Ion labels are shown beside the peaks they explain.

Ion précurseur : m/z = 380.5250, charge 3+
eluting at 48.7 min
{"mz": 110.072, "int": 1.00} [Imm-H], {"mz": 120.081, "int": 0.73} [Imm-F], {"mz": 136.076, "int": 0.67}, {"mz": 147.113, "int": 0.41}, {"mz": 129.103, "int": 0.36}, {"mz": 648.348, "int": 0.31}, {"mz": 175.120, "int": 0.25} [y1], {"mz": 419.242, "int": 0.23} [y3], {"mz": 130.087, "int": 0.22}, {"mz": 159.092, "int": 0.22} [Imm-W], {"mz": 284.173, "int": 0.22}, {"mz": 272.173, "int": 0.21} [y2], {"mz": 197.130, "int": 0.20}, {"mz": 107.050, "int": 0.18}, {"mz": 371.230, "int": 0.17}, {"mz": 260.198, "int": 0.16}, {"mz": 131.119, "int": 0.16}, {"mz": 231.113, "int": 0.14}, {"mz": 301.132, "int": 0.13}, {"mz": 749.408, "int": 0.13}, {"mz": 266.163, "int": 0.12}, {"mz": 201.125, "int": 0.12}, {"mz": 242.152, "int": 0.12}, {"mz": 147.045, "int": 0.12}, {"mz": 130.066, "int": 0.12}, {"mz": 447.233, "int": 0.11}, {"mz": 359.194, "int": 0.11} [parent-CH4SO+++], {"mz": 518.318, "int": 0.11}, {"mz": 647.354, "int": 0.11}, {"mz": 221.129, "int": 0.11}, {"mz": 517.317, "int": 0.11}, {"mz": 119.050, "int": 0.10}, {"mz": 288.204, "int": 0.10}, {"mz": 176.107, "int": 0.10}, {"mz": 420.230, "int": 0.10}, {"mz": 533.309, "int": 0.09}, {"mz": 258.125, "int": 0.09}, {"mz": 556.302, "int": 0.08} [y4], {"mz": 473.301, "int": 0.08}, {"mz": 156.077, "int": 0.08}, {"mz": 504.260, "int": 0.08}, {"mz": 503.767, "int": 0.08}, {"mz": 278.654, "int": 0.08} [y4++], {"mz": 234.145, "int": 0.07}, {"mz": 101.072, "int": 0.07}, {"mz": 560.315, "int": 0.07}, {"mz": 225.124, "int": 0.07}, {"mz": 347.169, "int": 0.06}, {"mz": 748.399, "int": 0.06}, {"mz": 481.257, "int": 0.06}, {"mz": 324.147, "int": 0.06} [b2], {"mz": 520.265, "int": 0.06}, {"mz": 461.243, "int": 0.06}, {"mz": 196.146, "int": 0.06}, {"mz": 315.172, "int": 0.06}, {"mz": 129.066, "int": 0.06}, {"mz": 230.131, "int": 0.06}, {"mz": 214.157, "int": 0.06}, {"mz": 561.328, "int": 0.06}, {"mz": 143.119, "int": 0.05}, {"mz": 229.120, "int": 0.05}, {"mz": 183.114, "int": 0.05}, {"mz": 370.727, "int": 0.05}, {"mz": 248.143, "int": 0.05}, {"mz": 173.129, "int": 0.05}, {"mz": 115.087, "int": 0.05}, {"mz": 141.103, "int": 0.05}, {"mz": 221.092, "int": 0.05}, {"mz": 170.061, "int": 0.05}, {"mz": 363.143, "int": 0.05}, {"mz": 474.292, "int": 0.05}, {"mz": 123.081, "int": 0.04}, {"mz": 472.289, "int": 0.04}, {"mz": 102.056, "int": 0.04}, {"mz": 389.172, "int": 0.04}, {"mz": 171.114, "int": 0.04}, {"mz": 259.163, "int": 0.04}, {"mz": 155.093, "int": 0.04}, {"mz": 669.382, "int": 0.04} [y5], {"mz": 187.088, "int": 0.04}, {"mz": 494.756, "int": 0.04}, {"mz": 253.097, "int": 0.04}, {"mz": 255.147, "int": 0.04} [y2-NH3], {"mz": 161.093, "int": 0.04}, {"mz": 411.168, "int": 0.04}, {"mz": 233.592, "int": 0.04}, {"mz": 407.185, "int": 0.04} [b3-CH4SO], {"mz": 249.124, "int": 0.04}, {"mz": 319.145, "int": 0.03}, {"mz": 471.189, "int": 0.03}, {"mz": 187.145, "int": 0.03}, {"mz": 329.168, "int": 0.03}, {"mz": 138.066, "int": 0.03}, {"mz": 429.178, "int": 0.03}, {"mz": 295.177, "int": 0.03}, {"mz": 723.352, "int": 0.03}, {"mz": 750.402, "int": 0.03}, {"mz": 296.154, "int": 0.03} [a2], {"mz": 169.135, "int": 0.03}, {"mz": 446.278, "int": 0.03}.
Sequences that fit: {"HWM[Oxidation]LHFPR": 0.99}
Calculated monoisotopic mass: 1138.5495 Da | Explained intensity: 28% | Bonds covered: 6 of 7 | Taxon: Homo sapiens | Observed mass: 1138.553 Da

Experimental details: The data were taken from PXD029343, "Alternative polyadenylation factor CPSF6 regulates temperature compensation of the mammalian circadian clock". The material is from Homo sapiens. Proteins were proteolysed with trypsin. Spectra were recorded on Q Exactive HF using HCD fragmentation.